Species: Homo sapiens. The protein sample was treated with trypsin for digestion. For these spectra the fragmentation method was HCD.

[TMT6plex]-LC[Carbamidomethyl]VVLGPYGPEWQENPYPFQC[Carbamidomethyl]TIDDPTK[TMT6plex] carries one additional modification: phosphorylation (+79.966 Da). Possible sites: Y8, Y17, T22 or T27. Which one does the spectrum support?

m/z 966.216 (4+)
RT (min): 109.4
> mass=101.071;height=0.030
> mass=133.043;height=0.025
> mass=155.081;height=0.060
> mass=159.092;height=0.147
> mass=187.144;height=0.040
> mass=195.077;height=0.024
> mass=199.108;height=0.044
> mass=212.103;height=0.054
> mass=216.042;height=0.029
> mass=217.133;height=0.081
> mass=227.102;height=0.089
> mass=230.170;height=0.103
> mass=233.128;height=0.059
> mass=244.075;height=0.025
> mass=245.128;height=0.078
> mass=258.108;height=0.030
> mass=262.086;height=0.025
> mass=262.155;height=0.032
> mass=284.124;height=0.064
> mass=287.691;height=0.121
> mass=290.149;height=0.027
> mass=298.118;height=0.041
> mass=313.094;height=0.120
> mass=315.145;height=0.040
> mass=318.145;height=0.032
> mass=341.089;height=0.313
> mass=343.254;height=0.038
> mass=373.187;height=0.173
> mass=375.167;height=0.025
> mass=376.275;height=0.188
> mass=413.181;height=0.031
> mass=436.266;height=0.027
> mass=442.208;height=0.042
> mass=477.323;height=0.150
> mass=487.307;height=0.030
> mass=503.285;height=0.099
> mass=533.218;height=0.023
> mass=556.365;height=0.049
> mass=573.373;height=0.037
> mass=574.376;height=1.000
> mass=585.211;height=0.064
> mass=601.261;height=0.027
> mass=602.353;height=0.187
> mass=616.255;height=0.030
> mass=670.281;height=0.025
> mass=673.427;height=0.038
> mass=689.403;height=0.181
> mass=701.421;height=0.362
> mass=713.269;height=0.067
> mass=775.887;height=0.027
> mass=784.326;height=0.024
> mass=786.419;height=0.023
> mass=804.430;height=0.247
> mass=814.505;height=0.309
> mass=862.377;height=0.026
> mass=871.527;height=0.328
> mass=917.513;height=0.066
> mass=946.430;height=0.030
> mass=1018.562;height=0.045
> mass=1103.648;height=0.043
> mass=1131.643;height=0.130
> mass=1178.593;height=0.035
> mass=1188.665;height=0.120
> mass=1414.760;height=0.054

Result: site Y17, [TMT6plex]-LC[Carbamidomethyl]VVLGPYGPEWQENPY[Phospho]PFQC[Carbamidomethyl]TIDDPTK[TMT6plex]. Looking at y11++ at 775.887, y7+ at 1018.562 and y8+ at 1178.593, the match is with Y17, not with T22. Looking at b8+ at 1131.643, b9+ at 1188.665 and b11+ at 1414.760, the match is with Y17, not with Y8. A fit to y3+ at 574.376, y4+ at 689.403 and y5+ at 804.430 is obtained with Y17 and not with T27.

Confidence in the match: 99%
Peak labels:
y1+ 376.28
y2+ 477.32
y3+ 574.38
y3++ 287.69
y4+ 689.40
y5+ 804.43
y6+ 917.51
y7+ 1018.56
y8+ 1178.59
y11++ 775.89
b1+ 343.25
b2+ 503.29
b3+ 602.35
b4+ 701.42
b5+ 814.51
b6+ 871.53
b8+ 1131.64
b9+ 1188.67
b11+ 1414.76
y3-H2O+ 556.37
y5-H2O+ 786.42
a4+ 673.43
a8+ 1103.65
GP internal 155.08
PT internal 199.11
NP internal 212.10
PF-CO internal 217.13
PE internal 227.10
C[Carbamidomethyl]T-H2O internal 244.08
PF internal 245.13
QE internal 258.11
C[Carbamidomethyl]T internal 262.09
GPE internal 284.12
PY[Phospho]-CO internal 313.09
WQ internal 315.15
GPY internal 318.15
PY[Phospho] internal 341.09
PFQ internal 373.19
C[Carbamidomethyl]TI internal 375.17
PEW internal 413.18
PFQC[Carbamidomethyl] internal 533.22
PY[Phospho]PF internal 585.21
PEWQE internal 670.28
PY[Phospho]PFQ internal 713.27
PEWQEN internal 784.33
immonium Q 101.07
immonium C(cam) 133.04
immonium W 159.09
immonium Y(ph) 216.04
tag ion 230.17